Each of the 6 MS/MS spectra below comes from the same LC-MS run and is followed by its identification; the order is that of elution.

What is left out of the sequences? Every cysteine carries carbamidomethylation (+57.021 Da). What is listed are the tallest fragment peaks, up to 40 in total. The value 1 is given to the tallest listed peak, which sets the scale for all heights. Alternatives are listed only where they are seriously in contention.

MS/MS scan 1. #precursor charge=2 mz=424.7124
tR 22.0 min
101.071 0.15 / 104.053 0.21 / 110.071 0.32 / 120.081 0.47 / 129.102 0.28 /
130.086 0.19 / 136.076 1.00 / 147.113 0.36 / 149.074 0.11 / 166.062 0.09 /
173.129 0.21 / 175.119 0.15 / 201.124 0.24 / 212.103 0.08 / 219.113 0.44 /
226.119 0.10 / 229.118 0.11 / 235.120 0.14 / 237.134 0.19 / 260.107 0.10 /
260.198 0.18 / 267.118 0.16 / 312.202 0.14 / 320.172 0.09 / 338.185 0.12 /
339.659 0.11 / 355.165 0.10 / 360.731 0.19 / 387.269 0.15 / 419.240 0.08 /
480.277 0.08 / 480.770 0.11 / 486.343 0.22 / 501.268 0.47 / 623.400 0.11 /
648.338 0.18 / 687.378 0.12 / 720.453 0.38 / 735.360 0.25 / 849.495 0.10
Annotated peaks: 147.113 y1+ | 339.659 y6++ | 129.102 y1-H2O+ | 130.086 y1-NH3+ | 120.081 immonium F
Hits:
1. LGPDDFGK	fairly high
Precursor mass error: +3.1 ppm | Explained intensity: 17% | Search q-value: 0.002

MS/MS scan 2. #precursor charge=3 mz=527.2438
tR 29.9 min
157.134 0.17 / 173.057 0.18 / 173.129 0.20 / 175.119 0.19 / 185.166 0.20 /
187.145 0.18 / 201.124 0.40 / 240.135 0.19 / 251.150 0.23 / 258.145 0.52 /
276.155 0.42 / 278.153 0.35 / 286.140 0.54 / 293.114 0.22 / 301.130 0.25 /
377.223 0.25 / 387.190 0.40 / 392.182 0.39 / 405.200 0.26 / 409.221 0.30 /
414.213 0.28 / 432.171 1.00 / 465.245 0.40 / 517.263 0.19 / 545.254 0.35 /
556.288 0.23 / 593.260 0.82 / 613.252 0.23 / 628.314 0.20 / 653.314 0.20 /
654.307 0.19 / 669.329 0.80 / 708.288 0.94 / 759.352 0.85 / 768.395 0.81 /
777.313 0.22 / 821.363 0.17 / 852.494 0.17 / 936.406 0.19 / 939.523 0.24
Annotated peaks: 276.155 y2+ | 405.200 y3+ | 593.260 y5+ | 708.288 y6+ | 821.363 y7+ | 936.406 y8+ | 432.171 b3+ | 545.254 b4+ | 759.352 b6+ | 258.145 y2-H2O+ | 387.190 y3-H2O+ | 517.263 a4+ | 251.150 internal HL | 301.130 internal YH | 414.213 internal YHL | 465.245 internal HLVD
Hits:
1. MYHLVDLDGMEEK	high
Precursor mass error: +2.4 ppm | Explained intensity: 51% | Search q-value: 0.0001
Probably mixed in: DGLVYEVMK, charge 2, m/z 527.27; its peaks: 173.057 b2+ | 278.153 y2+ | 286.140 b3+ | 377.223 y3+ | 669.329 y5+ | 768.395 y6+

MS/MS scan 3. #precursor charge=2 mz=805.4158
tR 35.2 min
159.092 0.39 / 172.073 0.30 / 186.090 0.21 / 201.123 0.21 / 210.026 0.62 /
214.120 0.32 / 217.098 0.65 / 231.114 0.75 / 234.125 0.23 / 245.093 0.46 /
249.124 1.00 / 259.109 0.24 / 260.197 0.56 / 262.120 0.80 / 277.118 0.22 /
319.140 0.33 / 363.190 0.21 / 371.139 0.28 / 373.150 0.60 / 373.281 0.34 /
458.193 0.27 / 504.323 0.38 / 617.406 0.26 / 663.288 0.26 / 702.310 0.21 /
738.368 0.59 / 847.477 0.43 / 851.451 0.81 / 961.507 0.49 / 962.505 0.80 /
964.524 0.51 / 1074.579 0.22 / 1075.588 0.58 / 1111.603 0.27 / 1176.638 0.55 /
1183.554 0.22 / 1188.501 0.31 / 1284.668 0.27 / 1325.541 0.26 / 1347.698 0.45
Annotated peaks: 738.368 y6+ | 851.451 y7+ | 964.524 y8+ | 1111.603 y9+ | 214.120 b2+
Hits:
1. VNNGNFIIFTDVEK	fairly high
Precursor mass error: +1.4 ppm | Explained intensity: 15% | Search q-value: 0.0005

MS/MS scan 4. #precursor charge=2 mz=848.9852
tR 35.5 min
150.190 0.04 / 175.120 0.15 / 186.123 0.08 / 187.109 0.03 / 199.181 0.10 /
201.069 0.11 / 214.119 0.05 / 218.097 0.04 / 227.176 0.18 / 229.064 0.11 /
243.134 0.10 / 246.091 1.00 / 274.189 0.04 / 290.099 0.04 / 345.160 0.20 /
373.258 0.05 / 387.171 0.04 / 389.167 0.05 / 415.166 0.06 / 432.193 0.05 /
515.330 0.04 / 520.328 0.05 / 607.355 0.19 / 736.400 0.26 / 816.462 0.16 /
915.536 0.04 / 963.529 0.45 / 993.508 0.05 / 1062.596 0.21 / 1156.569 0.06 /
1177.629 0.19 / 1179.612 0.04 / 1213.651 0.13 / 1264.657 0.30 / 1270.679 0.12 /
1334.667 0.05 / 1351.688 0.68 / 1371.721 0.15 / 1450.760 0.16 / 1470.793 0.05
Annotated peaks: 175.120 y1+ | 515.330 y4+ | 816.462 y7+ | 915.536 y8+ | 1213.651 y11+ | 1270.679 y12+ | 1371.721 y13+ | 1470.793 y14+ | 227.176 b2+ | 199.181 a2+
Hits:
1. ILVTGPSNVSVDNILR	high
Precursor mass error: +2.3 ppm | Explained intensity: 19% | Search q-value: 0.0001

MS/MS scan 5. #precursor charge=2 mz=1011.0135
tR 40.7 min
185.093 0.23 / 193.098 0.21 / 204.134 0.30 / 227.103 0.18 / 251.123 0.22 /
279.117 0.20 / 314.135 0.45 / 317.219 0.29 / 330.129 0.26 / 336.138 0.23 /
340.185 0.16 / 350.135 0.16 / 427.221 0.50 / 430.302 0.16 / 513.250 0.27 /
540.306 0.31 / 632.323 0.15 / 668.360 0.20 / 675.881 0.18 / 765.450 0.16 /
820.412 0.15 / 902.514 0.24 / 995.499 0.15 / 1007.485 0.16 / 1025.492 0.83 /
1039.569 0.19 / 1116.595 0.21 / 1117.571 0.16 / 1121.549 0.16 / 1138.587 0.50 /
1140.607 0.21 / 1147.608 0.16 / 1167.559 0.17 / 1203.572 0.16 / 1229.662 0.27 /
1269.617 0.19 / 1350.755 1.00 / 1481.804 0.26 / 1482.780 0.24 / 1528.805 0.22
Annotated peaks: 632.323 y5+ | 1116.595 y10+ | 1229.662 y11+ | 1528.805 y14+ | 330.129 b3+
Hits:
1. DDVYGEIINSAVILEENK	fairly high
Precursor mass error: +6.1 ppm | Explained intensity: 11% | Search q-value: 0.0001
Probably mixed in: SPELIGAGDQGIMFGYATDETENYMPLTHHYATLLGK, charge 4, m/z 1010.99; its peaks: 185.093 b2+ | 204.134 y2+ | 314.135 b3+ | 317.219 y3+ | 427.221 b4+ | 430.302 y4+ | 668.360 b7+ | 765.450 y7+ | 1025.492 b11+ | 1039.569 y9+ | 1140.607 y10+ | 1269.617 b13+ | 1350.755 y12+

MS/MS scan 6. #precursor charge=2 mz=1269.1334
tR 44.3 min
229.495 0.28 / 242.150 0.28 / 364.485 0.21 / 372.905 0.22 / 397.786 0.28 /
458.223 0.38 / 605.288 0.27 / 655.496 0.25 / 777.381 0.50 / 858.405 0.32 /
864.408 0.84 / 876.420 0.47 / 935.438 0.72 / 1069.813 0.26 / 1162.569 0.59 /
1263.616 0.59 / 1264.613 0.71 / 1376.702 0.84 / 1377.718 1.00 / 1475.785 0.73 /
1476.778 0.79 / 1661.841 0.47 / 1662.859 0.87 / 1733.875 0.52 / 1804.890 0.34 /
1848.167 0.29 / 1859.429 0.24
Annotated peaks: 777.381 y7+ | 864.408 y8+ | 935.438 y9+ | 1162.569 y11+ | 1263.616 y12+ | 1376.702 y13+ | 1475.785 y14+ | 1661.841 y15+ | 458.223 b4+ | 605.288 b5+ | 876.420 b8+ | 858.405 b8-H2O+ | 242.150 internal LQ | 1264.613 y12+ isotope | 1476.778 y14+ isotope
Hits:
1. TDLQFEAAWVITNIASGSQEQTK	fairly high
Precursor mass error: +3.0 ppm | Explained intensity: 64% | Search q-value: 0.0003

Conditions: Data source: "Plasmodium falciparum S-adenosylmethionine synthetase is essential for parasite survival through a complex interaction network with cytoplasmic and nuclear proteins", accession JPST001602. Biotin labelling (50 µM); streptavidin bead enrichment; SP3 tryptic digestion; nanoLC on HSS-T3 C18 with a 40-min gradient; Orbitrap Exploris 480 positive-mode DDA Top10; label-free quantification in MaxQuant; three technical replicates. Recorded for this sample: organism: Plasmodium falciparum; strain: NF54; extract: streptavidin pull-down of biotinylated proteins; method: nanoLC-MS/MS Orbitrap Exploris 480 DDA positive mode. Protein cleavage by trypsin. MS2 fragmentation method: HCD.